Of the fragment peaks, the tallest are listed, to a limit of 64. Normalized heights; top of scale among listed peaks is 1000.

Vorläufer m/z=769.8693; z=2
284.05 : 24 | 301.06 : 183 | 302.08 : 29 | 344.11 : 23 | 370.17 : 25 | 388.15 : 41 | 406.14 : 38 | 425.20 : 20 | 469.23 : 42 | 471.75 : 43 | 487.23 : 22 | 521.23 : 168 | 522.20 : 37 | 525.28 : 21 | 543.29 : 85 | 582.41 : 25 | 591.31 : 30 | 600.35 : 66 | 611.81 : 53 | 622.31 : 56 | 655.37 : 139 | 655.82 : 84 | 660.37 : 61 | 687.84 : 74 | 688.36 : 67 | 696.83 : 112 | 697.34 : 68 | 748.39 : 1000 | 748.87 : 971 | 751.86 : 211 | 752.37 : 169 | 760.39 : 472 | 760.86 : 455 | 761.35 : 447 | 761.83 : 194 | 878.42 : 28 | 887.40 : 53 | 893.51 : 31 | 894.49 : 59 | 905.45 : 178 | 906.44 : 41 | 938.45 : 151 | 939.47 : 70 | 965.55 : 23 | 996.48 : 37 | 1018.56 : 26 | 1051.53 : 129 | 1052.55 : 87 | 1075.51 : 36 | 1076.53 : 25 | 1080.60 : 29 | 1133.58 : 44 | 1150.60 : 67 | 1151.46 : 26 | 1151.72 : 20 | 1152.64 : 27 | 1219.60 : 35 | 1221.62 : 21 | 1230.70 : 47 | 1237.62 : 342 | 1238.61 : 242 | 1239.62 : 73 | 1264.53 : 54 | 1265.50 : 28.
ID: [Carbamyl]-WSFGIHPQHMQK
Confidence: 0.90
Monoisotopic mass: 1537.7249 Da
Bonds covered: 9 of 11
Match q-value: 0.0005
Residues the ladder does not order: H6-Q8
Ion assignments:
precursor-H2O(2+)	760.39
y7	905.45
b4	521.23
y11(2+)	655.37
b11(2+)	696.83
y4	543.29
b10	1264.53
y7-H2O	887.40
y10(2+)	611.81
b9	1133.58
y7+i	906.44
y3-H2O	388.15
y3	406.14
b4+i	522.20
b8	996.48
y9	1075.51
b10+i	1265.50
y8	1018.56
y9+i	1076.53
y4-H2O	525.28

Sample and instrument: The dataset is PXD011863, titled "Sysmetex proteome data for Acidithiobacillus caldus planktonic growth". The analysed material came from Acidithiobacillus caldus. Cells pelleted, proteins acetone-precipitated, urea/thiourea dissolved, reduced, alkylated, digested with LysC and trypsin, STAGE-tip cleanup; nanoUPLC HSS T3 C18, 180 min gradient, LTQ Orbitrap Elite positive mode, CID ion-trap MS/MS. Proteins were proteolysed with trypsin. Run on LTQ Orbitrap Elite. Expect fragment mass errors of up to 0.5 m/z.